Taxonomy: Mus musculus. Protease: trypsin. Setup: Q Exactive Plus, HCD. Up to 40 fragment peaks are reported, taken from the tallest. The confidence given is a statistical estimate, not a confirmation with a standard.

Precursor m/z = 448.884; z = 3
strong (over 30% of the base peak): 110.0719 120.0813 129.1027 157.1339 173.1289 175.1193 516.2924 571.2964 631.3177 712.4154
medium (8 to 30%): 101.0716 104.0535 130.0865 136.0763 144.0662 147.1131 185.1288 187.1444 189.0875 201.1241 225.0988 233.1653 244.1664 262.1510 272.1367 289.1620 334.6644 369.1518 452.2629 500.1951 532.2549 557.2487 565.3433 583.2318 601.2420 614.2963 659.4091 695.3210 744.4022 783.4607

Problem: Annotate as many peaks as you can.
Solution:
- 631.32: y5+
- 110.07: imm. H
- 516.29: y4+
- 175.12: y1+
- 583.23: b6-H2O+
- 500.20: b5+
- 601.24: b6+
- 225.10: b2+
- 289.16: y2+
- 369.15: b4+
- 104.05: imm. M
- 744.40: y6+
- 614.30: y5-NH3+
- 272.14: y2-NH3+

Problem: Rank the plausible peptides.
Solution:
- HSSGMTLDNINR: high

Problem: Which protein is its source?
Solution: NADPH-dependent 3-demethoxyubiquinone 3-hydroxylase, mitochondrial (Coq7, P97478), residues 35 to 46.